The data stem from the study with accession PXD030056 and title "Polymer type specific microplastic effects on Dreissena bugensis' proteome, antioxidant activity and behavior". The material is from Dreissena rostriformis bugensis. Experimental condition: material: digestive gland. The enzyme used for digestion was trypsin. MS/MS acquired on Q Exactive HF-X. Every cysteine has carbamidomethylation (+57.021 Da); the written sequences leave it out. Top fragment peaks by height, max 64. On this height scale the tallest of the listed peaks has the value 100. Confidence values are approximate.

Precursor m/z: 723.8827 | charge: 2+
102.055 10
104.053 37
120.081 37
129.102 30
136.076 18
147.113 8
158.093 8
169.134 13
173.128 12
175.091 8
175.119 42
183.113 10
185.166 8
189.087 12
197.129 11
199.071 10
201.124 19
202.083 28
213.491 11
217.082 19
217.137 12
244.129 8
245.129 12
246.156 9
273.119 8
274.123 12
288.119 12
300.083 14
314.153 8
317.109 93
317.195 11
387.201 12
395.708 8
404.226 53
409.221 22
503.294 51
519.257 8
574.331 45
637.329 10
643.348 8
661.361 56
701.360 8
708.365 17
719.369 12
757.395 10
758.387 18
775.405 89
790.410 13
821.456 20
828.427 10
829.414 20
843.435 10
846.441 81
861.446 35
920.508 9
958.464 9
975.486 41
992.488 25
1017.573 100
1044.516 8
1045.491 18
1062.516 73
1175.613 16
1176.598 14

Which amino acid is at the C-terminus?
R, that is, arginine.

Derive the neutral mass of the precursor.
Computed: 1445.751 Da. Method: (m/z − 1.00728) × 2.

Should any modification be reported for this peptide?
No.

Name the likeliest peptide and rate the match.
#1 SNDLPVLAIDSFR: 0.99

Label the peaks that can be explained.
y9	1017.573
b3	317.109
y1	175.119
immonium F	120.081
b2	202.083
y3	409.221
y7	821.456
y6	708.365
b3-NH3	300.083
y5	637.329
y8	920.508
y1-NH3	158.093

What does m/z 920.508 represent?
Ion y8 is the peak at m/z 920.508: the last 8 residues (VLAIDSFR), charge 1+.

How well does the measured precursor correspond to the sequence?
Error -0.4 ppm vs. calculated m/z 723.8830.

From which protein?
Thioredoxin domain-containing protein (DPMN_189484, A0A9D4DTL9, Dreissena polymorpha), residues 318 to 330; the same sequence is also encoded elsewhere (other genes: 1).

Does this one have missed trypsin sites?
Count: 0.